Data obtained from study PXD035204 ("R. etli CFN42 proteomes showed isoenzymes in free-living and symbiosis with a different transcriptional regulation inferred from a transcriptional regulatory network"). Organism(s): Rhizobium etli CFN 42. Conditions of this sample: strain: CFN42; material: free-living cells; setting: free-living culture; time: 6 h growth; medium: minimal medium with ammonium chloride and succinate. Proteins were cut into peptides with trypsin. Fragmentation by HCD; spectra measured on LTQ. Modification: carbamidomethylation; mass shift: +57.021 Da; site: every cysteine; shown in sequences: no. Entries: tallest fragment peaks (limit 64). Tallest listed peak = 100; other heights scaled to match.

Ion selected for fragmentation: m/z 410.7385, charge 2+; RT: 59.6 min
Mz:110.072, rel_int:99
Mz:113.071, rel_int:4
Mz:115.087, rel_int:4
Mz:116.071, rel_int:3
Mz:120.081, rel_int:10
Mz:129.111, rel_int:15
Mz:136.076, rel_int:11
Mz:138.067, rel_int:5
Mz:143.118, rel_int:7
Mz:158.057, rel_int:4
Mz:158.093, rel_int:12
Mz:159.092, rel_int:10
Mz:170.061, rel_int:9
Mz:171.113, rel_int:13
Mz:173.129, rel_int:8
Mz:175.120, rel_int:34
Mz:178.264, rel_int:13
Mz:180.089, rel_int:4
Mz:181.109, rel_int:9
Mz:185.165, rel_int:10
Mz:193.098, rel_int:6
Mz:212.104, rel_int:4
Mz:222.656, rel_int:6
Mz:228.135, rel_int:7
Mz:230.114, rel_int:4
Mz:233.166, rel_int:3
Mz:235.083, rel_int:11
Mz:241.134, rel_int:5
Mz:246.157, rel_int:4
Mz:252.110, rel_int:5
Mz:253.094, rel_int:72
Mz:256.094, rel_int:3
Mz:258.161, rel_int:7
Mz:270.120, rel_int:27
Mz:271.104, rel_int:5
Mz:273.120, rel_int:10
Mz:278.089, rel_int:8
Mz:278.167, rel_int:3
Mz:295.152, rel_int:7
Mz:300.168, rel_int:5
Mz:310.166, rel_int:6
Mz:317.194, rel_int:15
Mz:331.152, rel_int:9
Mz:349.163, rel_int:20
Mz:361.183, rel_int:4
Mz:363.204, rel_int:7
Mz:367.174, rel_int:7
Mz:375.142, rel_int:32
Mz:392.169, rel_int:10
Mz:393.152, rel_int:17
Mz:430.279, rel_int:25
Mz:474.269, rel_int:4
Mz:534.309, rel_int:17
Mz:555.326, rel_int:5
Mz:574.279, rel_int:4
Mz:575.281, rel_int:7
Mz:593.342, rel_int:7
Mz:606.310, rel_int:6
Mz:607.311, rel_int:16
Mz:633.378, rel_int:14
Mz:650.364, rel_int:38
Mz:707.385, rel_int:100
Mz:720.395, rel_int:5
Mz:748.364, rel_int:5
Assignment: LGGYLAAR
How sure: 0.99
Could also be: none found
Molecular formula: C37H61N11O10; Cleavages seen: 7 of 7; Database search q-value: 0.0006; Protein's organism: Rhizobium etli; Order not fixed by the main ion series: none
Peak labels:
Mz:110.072, rel_int:99, assignment:?
Mz:113.071, rel_int:4, assignment:?
Mz:115.087, rel_int:4, assignment:?
Mz:116.071, rel_int:3, assignment:?
Mz:120.081, rel_int:10, assignment:?
Mz:129.111, rel_int:15, assignment:?
Mz:136.076, rel_int:11, assignment:Y immonium
Mz:138.067, rel_int:5, assignment:?
Mz:143.118, rel_int:7, assignment:a2
Mz:158.057, rel_int:4, assignment:?
Mz:158.093, rel_int:12, assignment:y1-NH3
Mz:159.092, rel_int:10, assignment:?
Mz:170.061, rel_int:9, assignment:?
Mz:171.113, rel_int:13, assignment:b2
Mz:173.129, rel_int:8, assignment:?
Mz:175.120, rel_int:34, assignment:y1
Mz:178.264, rel_int:13, assignment:?
Mz:180.089, rel_int:4, assignment:?
Mz:181.109, rel_int:9, assignment:?
Mz:185.165, rel_int:10, assignment:?
Mz:193.098, rel_int:6, assignment:?
Mz:212.104, rel_int:4, assignment:?
Mz:222.656, rel_int:6, assignment:?
Mz:228.135, rel_int:7, assignment:b3
Mz:230.114, rel_int:4, assignment:?
Mz:233.166, rel_int:3, assignment:?
Mz:235.083, rel_int:11, assignment:?
Mz:241.134, rel_int:5, assignment:?
Mz:246.157, rel_int:4, assignment:y2
Mz:252.110, rel_int:5, assignment:?
Mz:253.094, rel_int:72, assignment:?
Mz:256.094, rel_int:3, assignment:?
Mz:258.161, rel_int:7, assignment:?
Mz:270.120, rel_int:27, assignment:?
Mz:271.104, rel_int:5, assignment:?
Mz:273.120, rel_int:10, assignment:?
Mz:278.089, rel_int:8, assignment:?
Mz:278.167, rel_int:3, assignment:?
Mz:295.152, rel_int:7, assignment:?
Mz:300.168, rel_int:5, assignment:y3-NH3
Mz:310.166, rel_int:6, assignment:?
Mz:317.194, rel_int:15, assignment:y3
Mz:331.152, rel_int:9, assignment:?
Mz:349.163, rel_int:20, assignment:?
Mz:361.183, rel_int:4, assignment:?
Mz:363.204, rel_int:7, assignment:?
Mz:367.174, rel_int:7, assignment:?
Mz:375.142, rel_int:32, assignment:?
Mz:392.169, rel_int:10, assignment:?
Mz:393.152, rel_int:17, assignment:?
Mz:430.279, rel_int:25, assignment:y4
Mz:474.269, rel_int:4, assignment:?
Mz:534.309, rel_int:17, assignment:?
Mz:555.326, rel_int:5, assignment:?
Mz:574.279, rel_int:4, assignment:?
Mz:575.281, rel_int:7, assignment:?
Mz:593.342, rel_int:7, assignment:y5
Mz:606.310, rel_int:6, assignment:?
Mz:607.311, rel_int:16, assignment:?
Mz:633.378, rel_int:14, assignment:?
Mz:650.364, rel_int:38, assignment:y6
Mz:707.385, rel_int:100, assignment:y7
Mz:720.395, rel_int:5, assignment:?
Mz:748.364, rel_int:5, assignment:?